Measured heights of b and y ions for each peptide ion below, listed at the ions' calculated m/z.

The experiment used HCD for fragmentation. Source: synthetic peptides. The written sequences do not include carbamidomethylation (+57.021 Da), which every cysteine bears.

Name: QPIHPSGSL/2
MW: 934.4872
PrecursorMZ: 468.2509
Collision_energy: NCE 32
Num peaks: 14
110.071 22 Imm-H
132.102 100 y1
219.134 46 y2
276.155 4 y3
363.187 4 y4
402.704 7 b8++
404.222 1 y8++
460.240 75 y5
476.262 2 b4
573.314 2 b5
597.299 8 y6
710.383 2 y7
804.400 7 b8
807.436 4 y8

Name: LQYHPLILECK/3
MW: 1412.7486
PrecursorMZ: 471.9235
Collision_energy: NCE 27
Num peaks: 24
147.113 31 y1
242.150 66 b2
271.640 5 b4++
275.139 4 y4++
307.143 46 y2
320.166 4 b5++
376.708 19 b6++
405.213 4 b3
433.250 7 b7++
436.186 18 y3
436.749 59 y7++
505.279 28 y8++
542.272 17 b4
549.270 44 y4
586.810 100 y9++
634.329 5 b10++
639.325 4 b5
650.840 69 y10++
662.354 36 y5
752.409 9 b6
775.438 8 y6
865.493 6 b7
872.491 94 y7
1009.550 4 y8

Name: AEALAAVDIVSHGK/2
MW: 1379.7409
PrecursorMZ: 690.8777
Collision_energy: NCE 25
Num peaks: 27
147.113 1 y1
201.087 26 b2
204.134 6 y2
272.124 70 b3
341.193 9 y3
385.208 24 b4
428.225 18 y4
456.245 22 b5
463.259 3 y9++
498.777 9 y10++
527.282 30 b6
527.294 30 y5
555.319 25 y11++
590.838 40 y12++
626.351 10 b7
640.378 14 y6
655.359 6 y13++
741.378 6 b8
755.405 47 y7
854.462 56 b9
854.473 56 y8
925.510 91 y9
953.530 3 b10
996.547 100 y10
1109.631 18 y11
1177.621 1 b12
1180.668 15 y12

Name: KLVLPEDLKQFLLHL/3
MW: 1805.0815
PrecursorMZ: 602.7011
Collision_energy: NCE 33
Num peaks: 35
132.102 5 y1
242.186 16 b2
269.161 65 y2
341.255 13 b3
382.245 13 y3
385.732 1 y6++
449.779 14 y7++
454.339 31 b4
495.329 7 y4
506.321 22 y8++
518.824 1 b9++
551.392 1 b5
563.835 6 y9++
582.853 3 b10++
628.356 3 y10++
642.397 16 y5
656.387 3 b11++
676.882 100 y11++
680.434 3 b6
712.929 5 b12++
733.424 29 y12++
769.471 6 b13++
770.456 17 y6
782.958 19 y13++
795.461 19 b7
838.001 1 b14++
839.501 12 y14++
898.551 7 y7
908.545 9 b8
1011.635 3 y8
1036.640 3 b9
1126.662 3 y9
1164.699 1 b10
1255.704 2 y10
1352.757 8 y11

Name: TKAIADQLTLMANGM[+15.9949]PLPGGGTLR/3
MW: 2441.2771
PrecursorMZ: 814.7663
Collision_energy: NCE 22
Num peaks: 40
175.119 3 y1
230.150 3 b2
301.187 2 b3
329.188 18 y7++
414.271 4 b4
434.256 27 y9++
471.766 2 b9++
485.308 2 b5
507.774 8 y10++
528.308 2 b10++
536.284 5 y11++
593.306 4 y12++
593.829 5 b11++
600.335 4 b6
628.824 5 y13++
657.368 97 y7
686.369 4 b13++
694.345 6 y14++
714.879 20 b14++
728.394 2 b7
750.887 3 y15++
770.452 5 y8
788.397 29 b15++
801.411 4 y16++
836.923 2 b16++
841.478 6 b8
867.505 100 y9
893.466 12 b17++
942.525 6 b9
1014.540 3 y10
1055.609 7 b10
1071.556 6 y21++
1071.562 6 y11
1185.604 5 y12
1186.650 9 b11
1256.642 3 y13
1257.687 5 b12
1371.730 3 b13
1428.752 3 b14
1575.787 7 b15

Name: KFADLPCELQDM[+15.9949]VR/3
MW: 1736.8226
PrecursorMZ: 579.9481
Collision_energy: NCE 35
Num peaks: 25
175.119 21 y1
274.187 10 y2
276.171 3 b2
288.163 1 b5++
332.658 3 y5++
336.689 5 b6++
347.208 9 b3
389.200 4 y6++
416.705 2 b7++
421.223 16 y3
462.235 17 b4
481.226 3 b8++
533.736 2 y8++
536.250 50 y4
575.319 100 b5
582.263 11 y9++
664.308 79 y5
672.372 14 b6
777.392 34 y6
805.371 2 y13++
832.402 17 b7
906.435 19 y7
961.445 36 b8
1066.466 6 y8
1074.529 4 b9

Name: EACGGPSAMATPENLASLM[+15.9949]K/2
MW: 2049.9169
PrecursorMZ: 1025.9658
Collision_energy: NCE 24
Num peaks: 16
147.113 15 y1
294.148 13 y2
361.118 10 b3
494.264 15 y4
565.301 10 y5
730.282 24 b8
788.889 26 y15++
861.323 17 b9
925.926 30 y18++
932.360 20 b10
1018.524 100 y9
1033.408 27 b11
1119.571 42 y10
1190.609 54 y11
1321.649 51 y12
1576.771 14 y15

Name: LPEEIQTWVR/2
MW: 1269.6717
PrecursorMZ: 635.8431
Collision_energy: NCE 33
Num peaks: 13
175.119 45 y1
211.144 37 b2
340.187 17 b3
460.267 10 y3
469.229 16 b4
561.314 19 y4
579.301 100 y9++
689.373 33 y5
710.372 7 b6
802.457 25 y6
931.500 37 y7
1060.542 43 y8
1157.595 11 y9

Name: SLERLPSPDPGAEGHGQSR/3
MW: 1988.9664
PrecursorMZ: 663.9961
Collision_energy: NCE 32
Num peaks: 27
175.119 6 y1
201.123 5 b2
262.151 1 y2
292.649 6 y5++
321.159 5 y6++
385.681 1 y7++
390.210 1 y3
421.199 4 y8++
447.231 11 y4
449.710 6 y9++
486.267 3 b4
498.236 100 y10++
575.299 7 b11++
584.290 7 y5
599.351 7 b5
604.276 6 y12++
610.817 2 b12++
641.311 18 y6
770.354 13 y7
772.379 3 b15++
783.436 15 b7
841.391 6 y8
895.432 6 y17++
898.413 12 y9
995.516 68 b9
1110.492 3 y11
1220.627 1 b12